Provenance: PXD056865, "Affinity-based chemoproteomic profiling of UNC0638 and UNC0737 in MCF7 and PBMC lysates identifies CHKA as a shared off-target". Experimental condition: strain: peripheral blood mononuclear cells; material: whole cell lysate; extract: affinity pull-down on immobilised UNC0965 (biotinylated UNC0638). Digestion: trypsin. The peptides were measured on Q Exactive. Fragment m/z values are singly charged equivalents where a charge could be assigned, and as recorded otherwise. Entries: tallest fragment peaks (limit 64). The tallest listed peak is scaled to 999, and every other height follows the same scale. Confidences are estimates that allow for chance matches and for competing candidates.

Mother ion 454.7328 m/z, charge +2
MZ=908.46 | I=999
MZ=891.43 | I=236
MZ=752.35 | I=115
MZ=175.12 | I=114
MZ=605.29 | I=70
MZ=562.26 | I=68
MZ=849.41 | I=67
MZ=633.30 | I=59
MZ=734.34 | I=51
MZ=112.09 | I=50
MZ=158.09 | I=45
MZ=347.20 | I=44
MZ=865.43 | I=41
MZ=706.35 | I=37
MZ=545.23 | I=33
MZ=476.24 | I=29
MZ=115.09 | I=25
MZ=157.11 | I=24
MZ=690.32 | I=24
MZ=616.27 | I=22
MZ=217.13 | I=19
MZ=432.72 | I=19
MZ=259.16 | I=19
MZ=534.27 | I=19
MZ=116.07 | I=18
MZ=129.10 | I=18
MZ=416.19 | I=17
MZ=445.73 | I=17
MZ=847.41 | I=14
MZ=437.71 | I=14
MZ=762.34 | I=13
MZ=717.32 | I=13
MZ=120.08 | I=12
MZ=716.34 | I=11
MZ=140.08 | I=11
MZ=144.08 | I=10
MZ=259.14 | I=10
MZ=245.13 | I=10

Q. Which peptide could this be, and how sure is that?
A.
1. RFEEATR [99%]

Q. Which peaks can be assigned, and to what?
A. precursor = 908.46, y6 = 752.35, y1 = 175.12, y5 = 605.29, b4 = 562.26, b5 = 633.30, b6 = 734.34, immonium R-NH3 = 112.09, y1-NH3 = 158.09, y3 = 347.20, a6 = 706.35, b4-NH3 = 545.23, y4 = 476.24, y1-H2O = 157.11, b5-NH3 = 616.27, a4 = 534.27, b3-NH3 = 416.19, precursor-H2O(2+) = 445.73, b6-NH3 = 717.32, immonium F = 120.08, b6-H2O = 716.34, y2-NH3 = 259.14

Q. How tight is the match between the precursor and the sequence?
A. Computed m/z 454.7329, giving -0.1 ppm error.

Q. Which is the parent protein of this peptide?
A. Unconventional myosin-If (MYO1F, O00160), residues 858 to 864.

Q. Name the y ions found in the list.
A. y1, y3, y4, y5 and y6.